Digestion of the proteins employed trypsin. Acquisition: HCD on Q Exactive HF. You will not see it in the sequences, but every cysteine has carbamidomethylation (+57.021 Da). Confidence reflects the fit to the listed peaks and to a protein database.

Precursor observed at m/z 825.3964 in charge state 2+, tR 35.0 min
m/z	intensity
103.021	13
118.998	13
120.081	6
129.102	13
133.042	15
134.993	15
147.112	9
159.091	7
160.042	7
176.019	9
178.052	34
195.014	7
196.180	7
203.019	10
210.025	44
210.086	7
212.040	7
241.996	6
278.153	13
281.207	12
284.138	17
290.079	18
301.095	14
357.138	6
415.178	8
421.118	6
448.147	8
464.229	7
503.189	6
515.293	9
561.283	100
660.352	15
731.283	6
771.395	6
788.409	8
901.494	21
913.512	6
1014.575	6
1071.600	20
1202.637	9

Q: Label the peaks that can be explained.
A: 147.11 -> y1 +K, 278.15 -> y2 +M, 464.23 -> y3 +W, 561.28 -> y4 +P, 660.35 -> y5 +V, 788.41 -> y6 +Q, 901.49 -> y7 +L, 1014.58 -> y8 +I, 1071.60 -> y9 +G, 1202.64 -> y10 +M, 448.15 -> b4, 129.10 -> y1-H2O, 301.10 -> b3-H2O, 731.28 -> b7-H2O, 284.14 -> int PW, 290.08 -> int CE, 415.18 -> int PWM, 421.12 -> int CEM, 133.04 -> imm. C(cam), 159.09 -> imm. W

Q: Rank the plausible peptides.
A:
#1 GTCEMGILQVPWMK - 99%

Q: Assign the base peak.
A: The signal at m/z 561.283 is annotated y4: the last 4 residues (PWMK), charge 1+.

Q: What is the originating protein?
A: Progranulin (Grn, P28798), residues 331 to 344.

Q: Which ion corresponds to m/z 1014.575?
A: At m/z 1014.575: y8, corresponding to the last 8 residues (ILQVPWMK), charge 1+.

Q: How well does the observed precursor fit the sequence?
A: Compared with the calculated m/z (825.3960), the error amounts to +0.4 ppm.